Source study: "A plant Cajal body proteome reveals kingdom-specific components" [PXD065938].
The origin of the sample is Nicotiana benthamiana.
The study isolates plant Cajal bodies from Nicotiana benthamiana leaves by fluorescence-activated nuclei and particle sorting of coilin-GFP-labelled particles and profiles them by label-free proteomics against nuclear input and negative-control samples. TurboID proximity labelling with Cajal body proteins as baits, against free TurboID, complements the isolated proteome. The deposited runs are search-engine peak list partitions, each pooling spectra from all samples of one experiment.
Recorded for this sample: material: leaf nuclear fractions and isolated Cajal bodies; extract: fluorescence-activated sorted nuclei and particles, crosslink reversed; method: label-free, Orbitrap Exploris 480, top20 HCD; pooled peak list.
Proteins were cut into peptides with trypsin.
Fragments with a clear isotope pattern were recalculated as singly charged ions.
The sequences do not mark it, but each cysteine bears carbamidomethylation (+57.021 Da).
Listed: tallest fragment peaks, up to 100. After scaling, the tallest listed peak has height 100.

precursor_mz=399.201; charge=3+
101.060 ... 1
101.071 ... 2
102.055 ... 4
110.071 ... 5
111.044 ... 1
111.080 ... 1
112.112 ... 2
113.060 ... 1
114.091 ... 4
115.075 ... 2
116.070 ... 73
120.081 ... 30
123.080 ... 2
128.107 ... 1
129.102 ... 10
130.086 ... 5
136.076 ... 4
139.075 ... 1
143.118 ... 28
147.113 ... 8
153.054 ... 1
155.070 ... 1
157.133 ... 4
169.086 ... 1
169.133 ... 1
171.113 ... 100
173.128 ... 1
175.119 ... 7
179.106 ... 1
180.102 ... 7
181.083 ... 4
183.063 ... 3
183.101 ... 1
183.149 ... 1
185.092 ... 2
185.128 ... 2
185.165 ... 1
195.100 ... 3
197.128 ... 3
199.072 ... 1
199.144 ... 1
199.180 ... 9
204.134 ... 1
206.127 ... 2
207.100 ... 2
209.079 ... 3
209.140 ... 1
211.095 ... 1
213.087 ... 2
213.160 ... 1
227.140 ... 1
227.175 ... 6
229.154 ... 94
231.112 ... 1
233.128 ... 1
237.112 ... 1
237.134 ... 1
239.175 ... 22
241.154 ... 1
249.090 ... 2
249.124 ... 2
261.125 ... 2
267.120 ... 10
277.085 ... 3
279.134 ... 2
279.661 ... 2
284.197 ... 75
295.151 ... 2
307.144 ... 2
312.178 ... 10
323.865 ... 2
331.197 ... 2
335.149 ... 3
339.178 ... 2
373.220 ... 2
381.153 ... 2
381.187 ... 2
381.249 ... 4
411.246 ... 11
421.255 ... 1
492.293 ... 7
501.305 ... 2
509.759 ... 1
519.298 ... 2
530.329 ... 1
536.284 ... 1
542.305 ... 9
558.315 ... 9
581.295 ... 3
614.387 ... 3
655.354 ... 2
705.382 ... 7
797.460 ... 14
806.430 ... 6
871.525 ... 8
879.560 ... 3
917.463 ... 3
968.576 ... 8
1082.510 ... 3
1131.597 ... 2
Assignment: IM(ox)ETFFVHR
Est. probability: 0.90
Other contenders: none found
Modified residues: oxidation on M2; Formula: C55H82N14O14S; Theoretical neutral mass: 1194.5856 Da; Share of listed intensity explained: 15%; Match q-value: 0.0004
Fragment assignments: immonium E = 102.055, immonium H = 110.071, immonium F = 120.081, y1 = 175.119, b2-CH4SO = 197.128, y3++ = 206.127, b2 = 261.125, y4++ = 279.661, y2-NH3 = 295.151, y2 = 312.178, y3 = 411.246, y4 = 558.315, y5 = 705.382, y6 = 806.430, y7-H2O = 917.463, y8 = 1082.510